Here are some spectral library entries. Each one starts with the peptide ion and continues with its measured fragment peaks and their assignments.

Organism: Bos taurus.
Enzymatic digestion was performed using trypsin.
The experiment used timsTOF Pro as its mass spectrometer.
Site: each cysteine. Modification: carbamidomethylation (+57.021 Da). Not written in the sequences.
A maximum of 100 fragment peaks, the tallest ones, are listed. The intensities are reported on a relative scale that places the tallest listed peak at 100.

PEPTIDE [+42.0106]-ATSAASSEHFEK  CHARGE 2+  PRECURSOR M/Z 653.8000
238.118 8
242.111 4
266.114 30
284.123 7 b3-H2O
284.170 5
302.137 5 b3
315.117 6
354.140 5 internal-SEH
354.663 7
355.157 21 b4-H2O
373.169 13 b4
375.174 7
380.170 7 y6-NH3^2
399.717 10
423.222 7 y3
423.849 11
424.721 5
425.717 9
426.188 8
439.722 6
440.734 6
444.192 9
444.206 7 b5
444.725 5
446.864 7
447.718 4
460.835 6
463.786 6
464.892 6
464.990 8
466.716 8
475.191 6
480.750 8
481.769 5
498.811 9
507.731 5
513.223 6 b6-H2O
513.604 7
515.210 7
526.826 11
531.238 6 b6
531.654 8
535.678 8
536.648 6
537.742 13 y10-H2O^2
538.236 7 y10-NH3^2
546.741 18 y10^2
547.757 15
548.647 4
552.797 5
554.689 8
555.251 7
559.663 5
560.243 7
560.279 18 y4
561.243 11
567.814 6
568.728 8
572.644 7
579.769 6
587.257 5
589.867 5
590.809 4
597.275 13 y11^2
597.734 7
598.971 4
600.260 5 b7-H2O
632.291 5
636.289 6
644.795 12 p-H2O^2
647.289 6
659.283 5
660.283 9
689.319 4 y5
690.337 5
691.316 4
717.289 17
730.308 13
735.303 5
772.307 6
776.355 24 y6
788.307 8
789.359 5
816.372 6
840.377 7
845.369 7 y7-H2O
863.388 41 y7
877.405 6
884.370 17 b9
918.389 5
934.427 100 y8
946.393 13
1004.456 7
1005.461 25 y9
1006.465 36
1008.470 10
1010.548 7
1048.447 5
1056.466 5
1092.495 21 y10
Confidence in the match: almost certain

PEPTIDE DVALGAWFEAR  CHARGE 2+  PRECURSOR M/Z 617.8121
215.104 2 b2
233.165 5
240.175 1
261.159 8
266.273 1
272.122 2
277.167 1
277.179 2
286.139 4 b3
298.141 1
298.173 1
304.165 2
314.206 2
318.180 14
323.168 1
330.185 1
349.157 1
358.718 1
360.191 1
374.203 2
375.194 4 y3
387.200 2
387.265 5
388.274 3
389.253 4
390.193 1 y6^2
430.234 1
457.245 1
464.723 1
469.778 2
471.191 1
474.271 1
478.772 2
485.266 4
488.279 1
502.296 14
506.252 1
509.282 1
516.299 1
522.264 6 y4
524.153 1
543.257 1
543.316 1
551.332 1
560.307 1 y10^2
561.318 1
571.300 1
600.364 1
615.378 16
625.349 1
643.352 1
692.316 1
708.339 16 y5
716.425 31
773.448 3
779.379 10 y6
781.457 2
796.493 1
799.464 5
800.442 1
817.473 82
836.401 44 y7
837.448 1
839.404 3
858.507 1
907.517 2
916.540 13
929.535 3
949.487 11 y8
955.540 5
973.562 100
974.169 1
974.591 2
1020.522 21 y9
1120.633 26
Confidence in the match: almost certain